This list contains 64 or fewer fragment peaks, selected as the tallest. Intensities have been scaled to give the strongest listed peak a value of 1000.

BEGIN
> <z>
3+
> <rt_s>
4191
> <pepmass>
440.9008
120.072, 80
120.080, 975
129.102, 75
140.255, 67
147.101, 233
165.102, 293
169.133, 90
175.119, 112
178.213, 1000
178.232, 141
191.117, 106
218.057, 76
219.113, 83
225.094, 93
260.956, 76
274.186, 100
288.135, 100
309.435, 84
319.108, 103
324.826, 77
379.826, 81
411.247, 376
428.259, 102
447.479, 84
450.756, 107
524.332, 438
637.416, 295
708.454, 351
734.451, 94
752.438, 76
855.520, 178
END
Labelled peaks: y1 at 175.119 | y2 at 274.186 | y3 at 411.247 | y4 at 524.332 | y5 at 637.416 | y6 at 708.454 | y7 at 855.520 | y7++ at 428.259 | int FA-CO at 191.117 | int FA at 219.113 | int C[+57.0215]GT at 319.108 | immonium F at 120.080
Best hit: FC[+57.0215]GTFAILHVR
Match confidence: 0.99
Other possibilities: none close
Calculated mass: 1319.6809 Da
Bonds covered: 7 of 10
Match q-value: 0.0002
Protein's organism: Homo sapiens
Measured neutral mass: 1319.681 Da

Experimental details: Biological source: Homo sapiens. Sample details: strain: HEK293T; material: cells; extract: K-ε-GG ubiquitin remnant peptide enrichment. Proteins were proteolysed with trypsin. Precursors were fragmented using HCD; instrument: Orbitrap Fusion Lumos.